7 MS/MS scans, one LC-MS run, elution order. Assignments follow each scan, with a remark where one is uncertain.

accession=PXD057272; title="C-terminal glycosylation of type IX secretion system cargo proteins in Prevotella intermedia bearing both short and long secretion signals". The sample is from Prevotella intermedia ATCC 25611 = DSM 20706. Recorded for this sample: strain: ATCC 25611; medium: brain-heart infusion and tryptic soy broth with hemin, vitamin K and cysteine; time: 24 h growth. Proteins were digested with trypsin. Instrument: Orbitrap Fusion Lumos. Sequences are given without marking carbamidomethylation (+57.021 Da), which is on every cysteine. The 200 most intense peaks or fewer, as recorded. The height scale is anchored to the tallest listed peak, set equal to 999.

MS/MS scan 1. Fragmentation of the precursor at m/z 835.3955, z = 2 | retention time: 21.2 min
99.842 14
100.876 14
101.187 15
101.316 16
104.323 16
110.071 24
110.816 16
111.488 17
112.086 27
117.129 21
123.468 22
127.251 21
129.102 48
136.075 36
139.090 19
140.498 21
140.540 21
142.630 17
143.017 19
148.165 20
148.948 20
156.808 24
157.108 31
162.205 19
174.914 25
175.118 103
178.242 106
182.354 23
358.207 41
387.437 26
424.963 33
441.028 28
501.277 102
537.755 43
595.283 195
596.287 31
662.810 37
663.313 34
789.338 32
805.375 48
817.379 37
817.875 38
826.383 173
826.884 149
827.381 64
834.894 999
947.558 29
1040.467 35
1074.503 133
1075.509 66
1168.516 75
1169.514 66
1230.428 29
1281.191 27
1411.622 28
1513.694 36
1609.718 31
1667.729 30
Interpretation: RKTDETEVDYQER selected as M+1 (55%); else something unlisted (45%)
Neutral mass: 1668.776 Da (M+1 peak)
Interpreted peaks:
112.086 → imm. R-NH3
136.075 → imm. Y
157.108 → y1-H2O+
175.118 → y1+
501.277 → b4+
537.755 → b9++
595.283 → y4+
596.287 → y4+ isotope
826.383 → precursor-NH3++
826.884 → precursor-NH3++ isotope
827.381 → precursor-NH3++ 2nd isotope
834.894 → precursor++
1074.503 → b9+
1075.509 → b9+ isotope
1168.516 → y9+
1169.514 → y9+ isotope

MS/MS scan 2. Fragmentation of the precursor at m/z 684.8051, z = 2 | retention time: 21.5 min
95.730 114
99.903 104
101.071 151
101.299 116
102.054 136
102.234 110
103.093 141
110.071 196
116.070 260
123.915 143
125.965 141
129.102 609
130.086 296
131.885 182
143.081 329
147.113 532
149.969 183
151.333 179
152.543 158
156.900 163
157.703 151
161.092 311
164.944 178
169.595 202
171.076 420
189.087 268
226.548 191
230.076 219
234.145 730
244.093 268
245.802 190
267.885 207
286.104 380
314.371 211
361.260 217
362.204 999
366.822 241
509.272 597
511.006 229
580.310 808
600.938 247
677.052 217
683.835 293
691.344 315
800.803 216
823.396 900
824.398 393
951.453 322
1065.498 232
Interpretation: STDNQDQAFGASK (99%)
PTMs: none; Calculated monoisotopic mass: 1367.5953 Da; Bond coverage: 9 of 12; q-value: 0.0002; Neutral mass: 1367.596 Da; Cleavage: one end was not made by the enzyme
Interpreted peaks:
101.071 → imm. Q
129.102 → y1-H2O+
130.086 → y1-NH3+
147.113 → y1+
161.092 → a2+
171.076 → b2-H2O+
189.087 → b2+
230.076 → internal DN
234.145 → y2+
244.093 → internal QD
286.104 → b3-H2O+
362.204 → y4+
509.272 → y5+
580.310 → y6+
691.344 → y7-NH3+
823.396 → y8+
824.398 → y8+ isotope
951.453 → y9+
1065.498 → y10+

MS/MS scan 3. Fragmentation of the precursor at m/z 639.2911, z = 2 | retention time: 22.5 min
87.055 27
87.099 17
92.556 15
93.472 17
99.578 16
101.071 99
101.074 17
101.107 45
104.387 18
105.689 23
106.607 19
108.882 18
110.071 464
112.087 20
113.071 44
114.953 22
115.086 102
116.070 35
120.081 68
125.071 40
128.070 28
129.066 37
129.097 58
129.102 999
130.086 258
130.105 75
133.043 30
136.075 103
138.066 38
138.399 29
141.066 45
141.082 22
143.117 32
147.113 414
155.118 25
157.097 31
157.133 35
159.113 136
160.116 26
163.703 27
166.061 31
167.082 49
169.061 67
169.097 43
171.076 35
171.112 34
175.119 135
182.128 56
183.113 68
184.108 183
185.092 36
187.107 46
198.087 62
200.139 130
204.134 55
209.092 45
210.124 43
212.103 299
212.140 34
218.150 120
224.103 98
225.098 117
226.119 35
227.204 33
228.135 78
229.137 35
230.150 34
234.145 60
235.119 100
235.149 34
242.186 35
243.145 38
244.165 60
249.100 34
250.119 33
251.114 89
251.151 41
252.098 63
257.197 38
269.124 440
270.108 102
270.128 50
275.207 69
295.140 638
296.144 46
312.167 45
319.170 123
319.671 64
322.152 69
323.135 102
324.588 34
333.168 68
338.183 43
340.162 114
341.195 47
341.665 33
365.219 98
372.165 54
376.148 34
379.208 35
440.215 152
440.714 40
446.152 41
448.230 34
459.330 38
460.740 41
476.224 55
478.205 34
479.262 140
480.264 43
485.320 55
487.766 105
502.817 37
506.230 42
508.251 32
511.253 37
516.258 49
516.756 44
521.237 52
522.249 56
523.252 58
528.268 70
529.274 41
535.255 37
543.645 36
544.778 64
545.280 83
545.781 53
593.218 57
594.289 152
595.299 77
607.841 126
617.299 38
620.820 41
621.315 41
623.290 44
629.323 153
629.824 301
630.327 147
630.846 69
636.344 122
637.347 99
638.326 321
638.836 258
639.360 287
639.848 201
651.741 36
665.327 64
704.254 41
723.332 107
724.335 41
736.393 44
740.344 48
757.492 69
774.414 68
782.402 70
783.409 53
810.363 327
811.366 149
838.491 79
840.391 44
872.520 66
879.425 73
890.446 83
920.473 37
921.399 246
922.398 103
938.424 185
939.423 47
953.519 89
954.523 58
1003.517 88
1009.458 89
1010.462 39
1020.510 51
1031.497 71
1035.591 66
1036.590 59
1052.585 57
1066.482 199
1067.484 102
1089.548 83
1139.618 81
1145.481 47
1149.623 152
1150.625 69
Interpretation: [Delta:H(2)C(2)]-ANGAQSEDNFAK (80%); else something unlisted (20%)
Neutral mass: 1276.568 Da
Interpreted peaks:
87.055 → imm. N
101.071 → imm. Q
101.107 → imm. K
120.081 → imm. F
129.102 → y1-H2O+
130.086 → y1-NH3+
130.105 → y1-H2O+ isotope
147.113 → y1+
184.108 → a2+
200.139 → y2-H2O+
212.103 → b2+
218.150 → y2+
251.114 → b3-H2O+
252.098 → b3-NH3+
269.124 → b3+
270.128 → b3+ isotope
312.167 → a4+
322.152 → b4-H2O+
323.135 → b4-NH3+
340.162 → b4+
365.219 → y3+
446.152 → internal SEDN
479.262 → y4+
480.264 → y4+ isotope
594.289 → y5+
723.332 → y6+
724.335 → y6+ isotope
810.363 → y7+
811.366 → y7+ isotope
921.399 → y8-NH3+
922.398 → y8-NH3+ isotope
938.424 → y8+
939.423 → y8+ isotope
1009.458 → y9+
1010.462 → y9+ isotope
1066.482 → y10+
1067.484 → y10+ isotope

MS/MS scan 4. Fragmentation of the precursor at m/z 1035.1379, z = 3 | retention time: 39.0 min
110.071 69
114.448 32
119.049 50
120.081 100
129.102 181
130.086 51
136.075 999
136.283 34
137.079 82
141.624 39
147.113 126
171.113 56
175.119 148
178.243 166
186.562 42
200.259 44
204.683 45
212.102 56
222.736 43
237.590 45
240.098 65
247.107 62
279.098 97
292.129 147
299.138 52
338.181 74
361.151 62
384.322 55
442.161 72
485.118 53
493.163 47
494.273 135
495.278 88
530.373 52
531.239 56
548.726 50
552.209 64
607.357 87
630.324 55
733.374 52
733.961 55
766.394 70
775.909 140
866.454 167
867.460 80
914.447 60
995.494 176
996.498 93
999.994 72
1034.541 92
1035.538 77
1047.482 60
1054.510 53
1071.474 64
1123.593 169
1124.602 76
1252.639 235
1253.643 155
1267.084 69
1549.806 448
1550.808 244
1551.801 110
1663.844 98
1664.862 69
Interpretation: AGYYDYNEQGNYNPTVEKECVIGVYR selected as M+2 (50%); else AGYYDYNEQGNYN[Deamidated]PTVEKECVIGVYR selected as M+1 (20%); else AGYYDYNEQGN[Deamidated]YNPTVEKECVIGVYR selected as M+1 (15%); else something unlisted (15%)
The extra dalton could be deamidation or an isotope peak.
Neutral mass: 3102.392 Da (M+2 peak)
Interpreted peaks for the leading candidate:
136.075 → imm. Y
137.079 → imm. Y isotope
171.113 → internal IG
175.119 → y1+
212.102 → internal NP
279.098 → internal YD
292.129 → b3+
338.181 → y2+
442.161 → internal YYD
494.273 → y4+
495.278 → y4+ isotope
552.209 → b5-H2O+
607.357 → y5+
766.394 → y13-H2O++
866.454 → y7+
867.460 → y7+ isotope
995.494 → y8+
996.498 → y8+ isotope
1054.510 → y18-H2O++
1123.593 → y9+
1124.602 → y9+ isotope
1252.639 → y10+
1253.643 → y10+ isotope
1549.806 → y13+
1550.808 → y13+ isotope
1551.801 → y13+ 2nd isotope
1663.844 → y14+
1664.862 → y14+ isotope

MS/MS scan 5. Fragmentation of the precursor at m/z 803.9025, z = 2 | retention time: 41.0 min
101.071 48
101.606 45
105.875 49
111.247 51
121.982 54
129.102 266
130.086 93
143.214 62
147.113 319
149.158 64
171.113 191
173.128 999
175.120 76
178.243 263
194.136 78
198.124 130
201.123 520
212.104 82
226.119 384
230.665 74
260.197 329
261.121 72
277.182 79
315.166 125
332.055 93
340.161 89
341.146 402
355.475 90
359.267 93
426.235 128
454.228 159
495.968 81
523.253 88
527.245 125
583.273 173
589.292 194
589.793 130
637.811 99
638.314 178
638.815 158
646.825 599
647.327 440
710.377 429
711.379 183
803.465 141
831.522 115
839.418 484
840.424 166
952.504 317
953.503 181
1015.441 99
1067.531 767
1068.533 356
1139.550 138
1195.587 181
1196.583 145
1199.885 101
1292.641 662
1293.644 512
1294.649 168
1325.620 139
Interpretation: SINPQDIESM[Dioxidation]TVLK (85%); else something unlisted (15%)
PTMs: dioxidation on M10; Calculated monoisotopic mass: 1605.7920 Da; Bond coverage: 10 of 13; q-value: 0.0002; Neutral mass: 1605.790 Da
Interpreted peaks:
101.071 → imm. Q
129.102 → y1-H2O+
130.086 → y1-NH3+
147.113 → y1+
173.128 → a2+
198.124 → internal PQ-CO
201.123 → b2+
212.104 → internal NP
226.119 → internal PQ
260.197 → y2+
315.166 → b3+
340.161 → internal NPQ
341.146 → internal PQD
359.267 → y3+
454.228 → internal PQDI
523.253 → b5-NH3+
583.273 → internal PQDIE
589.292 → y10-H2O++
589.793 → y10-H2O++ isotope
638.314 → y11-NH3++
638.815 → y11-NH3++ isotope
646.825 → y11++
647.327 → y11++ isotope
710.377 → y6+
711.379 → y6+ isotope
839.418 → y7+
840.424 → y7+ isotope
952.504 → y8+
953.503 → y8+ isotope
1067.531 → y9+
1068.533 → y9+ isotope
1195.587 → y10+
1196.583 → y10+ isotope
1292.641 → y11+
1293.644 → y11+ isotope
1294.649 → y11+ 2nd isotope

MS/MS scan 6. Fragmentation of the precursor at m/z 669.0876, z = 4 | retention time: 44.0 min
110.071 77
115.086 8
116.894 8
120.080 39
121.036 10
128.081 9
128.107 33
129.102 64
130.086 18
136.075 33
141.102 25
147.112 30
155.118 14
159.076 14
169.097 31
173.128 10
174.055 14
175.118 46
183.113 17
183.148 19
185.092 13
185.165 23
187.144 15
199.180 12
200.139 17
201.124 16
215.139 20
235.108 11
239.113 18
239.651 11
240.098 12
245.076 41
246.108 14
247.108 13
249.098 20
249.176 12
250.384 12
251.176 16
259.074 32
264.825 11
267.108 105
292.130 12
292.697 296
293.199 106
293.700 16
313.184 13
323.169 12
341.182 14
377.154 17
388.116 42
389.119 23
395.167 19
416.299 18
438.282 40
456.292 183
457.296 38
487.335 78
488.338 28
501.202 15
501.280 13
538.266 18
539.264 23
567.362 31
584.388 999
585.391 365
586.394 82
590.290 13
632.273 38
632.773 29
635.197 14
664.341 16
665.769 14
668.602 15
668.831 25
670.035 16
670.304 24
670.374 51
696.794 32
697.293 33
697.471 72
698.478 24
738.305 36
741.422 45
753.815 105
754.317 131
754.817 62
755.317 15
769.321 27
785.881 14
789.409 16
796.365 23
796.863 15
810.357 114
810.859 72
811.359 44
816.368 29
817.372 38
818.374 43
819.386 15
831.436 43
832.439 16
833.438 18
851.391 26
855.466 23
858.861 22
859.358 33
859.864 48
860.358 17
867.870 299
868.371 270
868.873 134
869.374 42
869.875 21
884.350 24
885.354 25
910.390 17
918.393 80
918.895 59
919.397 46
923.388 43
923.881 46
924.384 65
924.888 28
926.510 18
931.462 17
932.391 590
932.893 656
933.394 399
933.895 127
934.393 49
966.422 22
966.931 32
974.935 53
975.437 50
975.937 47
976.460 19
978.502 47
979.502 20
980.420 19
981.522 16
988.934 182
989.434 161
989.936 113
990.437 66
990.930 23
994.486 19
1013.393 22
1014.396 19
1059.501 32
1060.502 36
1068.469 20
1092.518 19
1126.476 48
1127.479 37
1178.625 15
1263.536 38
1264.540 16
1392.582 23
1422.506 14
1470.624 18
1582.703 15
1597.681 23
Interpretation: HEQGW[Dioxidation]VDELHENLDELIPAIRK (85%); else something unlisted (15%)
PTMs: dioxidation on W5; Calculated monoisotopic mass: 2672.3194 Da; Bond coverage: 17 of 21; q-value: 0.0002; Neutral mass: 2672.321 Da
Interpreted peaks:
110.071 → imm. H
129.102 → y1-H2O+
130.086 → y1-NH3+
141.102 → internal PA-CO
147.112 → y1+
169.097 → internal PA
200.139 → y3-NH3++
239.113 → a2+
245.076 → internal DE
249.098 → b2-H2O+
267.108 → b2+
292.697 → y5++
293.199 → y5++ isotope
293.700 → y5++ 2nd isotope
377.154 → b3-H2O+
395.167 → b3+
416.299 → y3+
438.282 → internal PAIR
487.335 → y4+
488.338 → y4+ isotope
567.362 → y5-NH3+
584.388 → y5+
585.391 → y5+ isotope
586.394 → y5+ 2nd isotope
632.273 → b10++
632.773 → b10++ isotope
696.794 → b11++
697.293 → b11++ isotope
697.471 → y6+
698.478 → y6+ isotope
753.815 → b12++
754.317 → b12++ isotope
754.817 → b12++ 2nd isotope
755.317 → b12++ 3rd isotope
769.321 → b6+
810.357 → b13++
810.859 → b13++ isotope
811.359 → b13++ 2nd isotope
858.861 → b14-H2O++
859.358 → b14-NH3++
859.864 → b14-NH3++ isotope
860.358 → b14-NH3++ 2nd isotope
867.870 → b14++
868.371 → b14++ isotope
868.873 → b14++ 2nd isotope
869.374 → b14++ 3rd isotope
884.350 → b7+
885.354 → b7+ isotope
923.388 → b15-H2O++
932.391 → b15++
932.893 → b15++ isotope
933.394 → b15++ 2nd isotope
933.895 → b15++ 3rd isotope
980.420 → b16-NH3++
988.934 → b16++
989.434 → b16++ isotope
989.936 → b16++ 2nd isotope
990.437 → b16++ 3rd isotope
1013.393 → b8+
1014.396 → b8+ isotope
1126.476 → b9+
1127.479 → b9+ isotope
1263.536 → b10+
1264.540 → b10+ isotope
1392.582 → b11+

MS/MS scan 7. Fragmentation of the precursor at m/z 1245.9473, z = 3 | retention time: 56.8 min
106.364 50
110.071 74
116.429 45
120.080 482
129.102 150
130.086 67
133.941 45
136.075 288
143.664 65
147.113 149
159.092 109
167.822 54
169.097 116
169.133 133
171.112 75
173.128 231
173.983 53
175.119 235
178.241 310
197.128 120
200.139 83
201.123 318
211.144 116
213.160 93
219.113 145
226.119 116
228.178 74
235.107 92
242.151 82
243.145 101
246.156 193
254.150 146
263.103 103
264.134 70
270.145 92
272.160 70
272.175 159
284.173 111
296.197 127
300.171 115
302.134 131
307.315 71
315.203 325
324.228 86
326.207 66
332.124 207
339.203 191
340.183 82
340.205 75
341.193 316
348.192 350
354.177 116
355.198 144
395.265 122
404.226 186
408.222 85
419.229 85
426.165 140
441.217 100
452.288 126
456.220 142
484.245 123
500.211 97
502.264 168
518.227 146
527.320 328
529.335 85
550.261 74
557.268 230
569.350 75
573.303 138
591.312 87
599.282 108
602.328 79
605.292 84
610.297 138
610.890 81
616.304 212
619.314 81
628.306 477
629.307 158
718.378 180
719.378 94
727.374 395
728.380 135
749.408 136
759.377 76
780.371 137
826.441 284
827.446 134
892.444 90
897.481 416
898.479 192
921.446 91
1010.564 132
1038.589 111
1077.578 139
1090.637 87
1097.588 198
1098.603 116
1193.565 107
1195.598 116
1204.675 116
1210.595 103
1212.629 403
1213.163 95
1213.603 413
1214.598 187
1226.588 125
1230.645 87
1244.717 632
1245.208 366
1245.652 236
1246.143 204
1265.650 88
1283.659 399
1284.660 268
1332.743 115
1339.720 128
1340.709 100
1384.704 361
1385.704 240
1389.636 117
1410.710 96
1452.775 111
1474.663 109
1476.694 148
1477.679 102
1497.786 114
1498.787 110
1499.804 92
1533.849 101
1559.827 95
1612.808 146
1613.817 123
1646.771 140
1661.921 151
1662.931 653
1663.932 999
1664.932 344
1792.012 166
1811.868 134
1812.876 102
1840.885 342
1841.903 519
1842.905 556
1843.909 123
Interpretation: SLFATAQDELHPVMN[Deamidated]GVYFDLTADSLAVVATDGHK selected as M+2 (60%); else SLFATAQDELHPVMNGVYFDLTADSLAVVATDGHK selected as M+3 (30%)
The extra dalton could be deamidation or an isotope peak.
Neutral mass: 3734.820 Da (M+2 peak)
Interpreted peaks for the leading candidate:
110.071 → imm. H
120.080 → imm. F
129.102 → y1-H2O+
130.086 → y1-NH3+
136.075 → imm. Y
147.113 → y1+
173.128 → a2+
201.123 → b2+
254.150 → internal SLA-H2O
272.160 → internal SLA
284.173 → y2+
341.193 → y3+
348.192 → b3+
419.229 → b4+
426.165 → internal YFD
456.220 → y4+
502.264 → b5-H2O+
557.268 → y5+
573.303 → b6-H2O+
591.312 → b6+
599.282 → internal PVMN[Deamidated]GV
610.297 → y6-H2O+
628.306 → y6+
629.307 → y6+ isotope
727.374 → y7+
728.380 → y7+ isotope
749.408 → y15++
826.441 → y8+
827.446 → y8+ isotope
897.481 → y9+
898.479 → y9+ isotope
1010.564 → y10+
1097.588 → y11+
1212.629 → y12+
1265.650 → y13-H2O+
1283.659 → y13+
1284.660 → y13+ isotope
1384.704 → y14+
1385.704 → y14+ isotope
1497.786 → y15+
1498.787 → y15+ isotope
1612.808 → y16+
1613.817 → y16+ isotope
1811.868 → b17+
1812.876 → b17+ isotope